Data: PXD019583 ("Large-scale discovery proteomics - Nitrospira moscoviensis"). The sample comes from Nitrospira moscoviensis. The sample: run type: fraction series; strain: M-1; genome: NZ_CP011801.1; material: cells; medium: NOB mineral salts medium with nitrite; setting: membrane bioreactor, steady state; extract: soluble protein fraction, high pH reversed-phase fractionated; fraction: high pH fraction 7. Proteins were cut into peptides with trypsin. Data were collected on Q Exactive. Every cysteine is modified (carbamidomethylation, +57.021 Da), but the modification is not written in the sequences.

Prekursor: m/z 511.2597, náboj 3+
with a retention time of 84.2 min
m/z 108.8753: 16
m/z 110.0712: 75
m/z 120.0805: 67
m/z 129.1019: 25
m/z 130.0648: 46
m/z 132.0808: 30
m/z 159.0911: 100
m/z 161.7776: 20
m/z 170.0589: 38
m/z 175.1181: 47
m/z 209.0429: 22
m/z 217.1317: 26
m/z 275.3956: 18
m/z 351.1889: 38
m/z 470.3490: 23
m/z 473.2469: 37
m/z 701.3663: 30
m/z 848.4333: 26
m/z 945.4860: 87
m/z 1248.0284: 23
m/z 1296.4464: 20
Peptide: WSDVVPFHLFER [0.90]
Chemical formula: C74H102N18O18 | Calculated monoisotopic mass: 1530.7619 Da | Error: -3.0 ppm | Source protein: HTH luxR-type domain-containing protein (NITMOv2_3216, A0A0K2GF79) | Location: 101-112 | Species: Nitrospira moscoviensis
Peak labels:
175.1181 y1 +R
701.3663 y5
351.1889 y5++
848.4333 y6 +F
945.4860 y7 +P
473.2469 y7++
110.0712 imm. H
120.0805 imm. F
159.0911 imm. W